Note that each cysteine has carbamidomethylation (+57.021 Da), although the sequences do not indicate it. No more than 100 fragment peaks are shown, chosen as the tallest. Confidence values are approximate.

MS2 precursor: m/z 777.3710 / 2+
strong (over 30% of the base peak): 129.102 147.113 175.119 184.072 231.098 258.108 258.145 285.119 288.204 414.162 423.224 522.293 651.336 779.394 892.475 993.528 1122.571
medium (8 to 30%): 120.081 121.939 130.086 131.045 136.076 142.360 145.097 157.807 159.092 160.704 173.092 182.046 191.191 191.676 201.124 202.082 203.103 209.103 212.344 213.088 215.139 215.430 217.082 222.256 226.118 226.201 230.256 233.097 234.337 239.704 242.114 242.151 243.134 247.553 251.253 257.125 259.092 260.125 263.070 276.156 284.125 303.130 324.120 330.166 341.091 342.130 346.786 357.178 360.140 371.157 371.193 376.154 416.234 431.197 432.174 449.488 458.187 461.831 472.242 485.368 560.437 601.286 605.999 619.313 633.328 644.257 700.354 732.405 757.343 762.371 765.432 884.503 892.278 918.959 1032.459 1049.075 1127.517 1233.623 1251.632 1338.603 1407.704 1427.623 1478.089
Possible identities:
1. (carb)-SATEETLQEVFEK (prob. 99%)
Mods: carbamylation on the N-terminus
Formula: C66H104N16O27
Calculated mass: 1552.7257 Da
Precursor error: +1.1 ppm
Share of listed intensity explained: 61%
Bond coverage: 12 of 12
Source protein: Nucleolin (NCL, P19338)
Position in protein: 496-508
Observed mass: 1552.727 Da
Residues the ladder does not order: none
Annotation: 423.224 [y3], 285.119 [b3-H2O], 414.162 [b4-H2O], 184.072 [b2-H2O], 993.528 [y8], 231.098 [internal-TE], 651.336 [y5], 258.145 [y2-H2O], 522.293 [y4], 147.113 [y1], 258.108 [internal-QE], 892.475 [y7], 1122.571 [y9], 779.394 [y6], 129.102 [y1-H2O], 472.242 [internal-ETLQ], 276.156 [y2], 342.130 [internal-TEE-H2O], 303.130 [b3], 762.371 [y6-NH3], 203.103 [internal-TE-CO], 130.086 [y1-NH3], 120.081 [imm. F], 242.151 [internal-LQ], 213.088 [internal-TE-H2O], 215.139 [internal-TL], 1032.459 [b9], 644.257 [b6-H2O], 145.097 [internal-AT-CO], 757.343 [b7-H2O], 357.178 [internal-QEV], 173.092 [internal-AT], 432.174 [b4], 259.092 [internal-EE], 360.140 [internal-TEE], 371.193 [internal-LQE], 131.045 [b1], 202.082 [b2], 633.328 [y5-H2O]

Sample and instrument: Sample organism: Homo sapiens. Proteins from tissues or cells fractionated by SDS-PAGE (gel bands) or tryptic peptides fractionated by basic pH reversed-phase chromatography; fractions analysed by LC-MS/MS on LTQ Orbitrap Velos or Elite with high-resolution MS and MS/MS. Recorded for this sample: clinical group: histologically normal; time: adult; material: monocytes; extract: basic reversed-phase peptide fractionation; method: basic reversed-phase fractionation, LTQ Orbitrap Elite; fraction: 26. Ion dissociation was performed by HCD.